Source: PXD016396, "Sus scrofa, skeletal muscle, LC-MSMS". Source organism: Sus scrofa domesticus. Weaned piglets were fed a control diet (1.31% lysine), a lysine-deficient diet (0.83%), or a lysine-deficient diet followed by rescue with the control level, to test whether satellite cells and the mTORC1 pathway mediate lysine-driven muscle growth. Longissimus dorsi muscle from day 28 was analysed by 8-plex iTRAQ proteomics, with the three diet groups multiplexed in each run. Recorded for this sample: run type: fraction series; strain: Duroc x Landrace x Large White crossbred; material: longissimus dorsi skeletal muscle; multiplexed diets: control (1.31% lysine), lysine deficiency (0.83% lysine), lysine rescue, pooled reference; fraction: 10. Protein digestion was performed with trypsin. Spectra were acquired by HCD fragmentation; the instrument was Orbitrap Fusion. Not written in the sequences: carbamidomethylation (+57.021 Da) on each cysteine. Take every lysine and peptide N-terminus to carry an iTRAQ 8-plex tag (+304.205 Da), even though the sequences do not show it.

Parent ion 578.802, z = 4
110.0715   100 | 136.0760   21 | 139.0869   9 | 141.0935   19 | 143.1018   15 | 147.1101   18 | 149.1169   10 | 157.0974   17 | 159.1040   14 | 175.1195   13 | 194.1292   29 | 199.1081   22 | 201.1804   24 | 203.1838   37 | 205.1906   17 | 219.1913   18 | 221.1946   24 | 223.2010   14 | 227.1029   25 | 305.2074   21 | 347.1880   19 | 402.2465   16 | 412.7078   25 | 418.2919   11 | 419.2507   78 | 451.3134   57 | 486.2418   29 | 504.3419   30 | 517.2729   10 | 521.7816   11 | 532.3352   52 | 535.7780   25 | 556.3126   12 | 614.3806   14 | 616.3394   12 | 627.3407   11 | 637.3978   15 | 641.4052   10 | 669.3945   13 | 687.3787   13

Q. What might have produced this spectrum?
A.
1. NHHMFVLEQEEYK 99%

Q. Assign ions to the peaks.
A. 110.07 = imm H | 136.08 = imm Y | 347.19 = b3^2+ | 412.71 = b4^2+ | 419.25 = b1 | 451.31 = y1 | 486.24 = b5^2+ | 535.78 = b6^2+ | 556.31 = b2 | 614.38 = y2

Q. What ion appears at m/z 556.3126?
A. At m/z 556.3126: b2, corresponding to the first 2 residues (NH), charge 1+.

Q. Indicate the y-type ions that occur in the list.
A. y1 and y2.